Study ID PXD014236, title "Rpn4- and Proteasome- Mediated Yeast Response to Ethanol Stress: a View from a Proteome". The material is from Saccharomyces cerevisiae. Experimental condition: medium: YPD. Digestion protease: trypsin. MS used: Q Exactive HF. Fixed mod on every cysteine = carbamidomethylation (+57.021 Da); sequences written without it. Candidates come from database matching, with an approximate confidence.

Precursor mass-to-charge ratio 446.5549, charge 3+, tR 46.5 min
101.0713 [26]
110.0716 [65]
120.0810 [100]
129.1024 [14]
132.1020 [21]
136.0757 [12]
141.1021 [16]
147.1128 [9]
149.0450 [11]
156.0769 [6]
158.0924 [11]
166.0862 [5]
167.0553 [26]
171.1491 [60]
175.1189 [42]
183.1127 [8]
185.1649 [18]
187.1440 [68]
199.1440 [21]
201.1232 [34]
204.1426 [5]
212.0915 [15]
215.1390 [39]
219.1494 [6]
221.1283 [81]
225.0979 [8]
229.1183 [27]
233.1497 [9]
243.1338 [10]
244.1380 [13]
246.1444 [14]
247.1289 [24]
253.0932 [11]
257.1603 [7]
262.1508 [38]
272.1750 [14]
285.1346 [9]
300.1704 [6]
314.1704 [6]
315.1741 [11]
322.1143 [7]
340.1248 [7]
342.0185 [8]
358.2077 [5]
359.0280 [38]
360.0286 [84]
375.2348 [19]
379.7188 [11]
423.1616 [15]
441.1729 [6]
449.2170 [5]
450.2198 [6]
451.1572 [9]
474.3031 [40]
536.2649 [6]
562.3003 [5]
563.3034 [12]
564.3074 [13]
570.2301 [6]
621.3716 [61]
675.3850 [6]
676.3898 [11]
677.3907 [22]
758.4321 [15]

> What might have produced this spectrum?
TFESDHFVTVR
Estimated confidence: secure

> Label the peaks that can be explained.
y1 = 175.1189, y3 = 375.2348, y4 = 474.3031, y5 = 621.3716, y6 = 758.4321, y6^2 = 379.7188, y1-NH3 = 158.0924, y2-NH3 = 257.1603, y3-NH3 = 358.2077, y9-H2O^2 = 536.2649, a2 = 221.1283, internal-SDH-H2O = 322.1143, internal-SDH = 340.1248, immonium H = 110.0716, immonium F = 120.0810

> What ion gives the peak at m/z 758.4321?
m/z 758.4321: y6, the last 6 residues (HFVTVR), charge 1+.

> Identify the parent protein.
Clathrin heavy chain (CHC1, P22137), residues 30 to 40.

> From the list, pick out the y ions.
y1, y3, y4, y5 and y6.

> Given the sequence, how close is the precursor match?
The computed m/z is 446.5543; the error is therefore +1.3 ppm.